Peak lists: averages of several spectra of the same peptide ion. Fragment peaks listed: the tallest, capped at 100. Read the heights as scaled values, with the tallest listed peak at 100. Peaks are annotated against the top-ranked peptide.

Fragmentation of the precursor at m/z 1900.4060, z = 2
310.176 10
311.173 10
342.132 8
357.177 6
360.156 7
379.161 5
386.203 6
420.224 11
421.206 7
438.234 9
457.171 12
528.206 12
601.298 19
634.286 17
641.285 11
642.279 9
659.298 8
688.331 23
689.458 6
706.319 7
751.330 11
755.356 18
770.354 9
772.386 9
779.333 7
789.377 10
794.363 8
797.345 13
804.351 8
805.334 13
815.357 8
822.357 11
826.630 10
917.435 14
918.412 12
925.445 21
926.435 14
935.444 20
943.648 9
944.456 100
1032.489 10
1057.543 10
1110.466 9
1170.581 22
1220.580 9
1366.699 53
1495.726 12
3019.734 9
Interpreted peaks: 310.176 [y2 +YK] | 438.234 [y3 +Q] | 601.298 [y4 +Y] | 688.331 [y5 +S] | 789.377 [y6 +T] | 1170.581 [y10] | 1366.699 [y12 +PV] | 751.330 [b7] | 822.357 [b8 +A] | 935.444 [b9 +L] | 420.224 [y3-H2O] | 421.206 [y3-NH3] | 925.445 [y8-H2O] | 804.351 [b8-H2O] | 805.334 [b8-NH3] | 917.435 [b9-H2O] | 918.412 [b9-NH3] | 794.363 [a8] | 311.173 [internal PVN] | 342.132 [internal PED] | 360.156 [internal LDM] | 379.161 [internal SYQ] | 386.203 [internal NSAL] | 528.206 [internal PEDW] | 634.286 [internal PGTSYQ] | 641.285 [internal PEDWL] | 642.279 [internal PEDWL iso1] | 926.435 [y8-H2O iso1]
Peptide matches: {"YIADSNSALLGLQ(deam)PEDWLDMAEPVNIPGTSYQYK": "90%"}
Modifications: deamidation on Q13 | Elemental formula: C171H255N39O57S | Bond coverage: 10 of 33 | From protein: 4-alpha-glucanotransferase (malQ, P15977) | Residues: 624-657 | Species: Escherichia coli

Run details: organism=Escherichia coli. Ion dissociation was performed by HCD.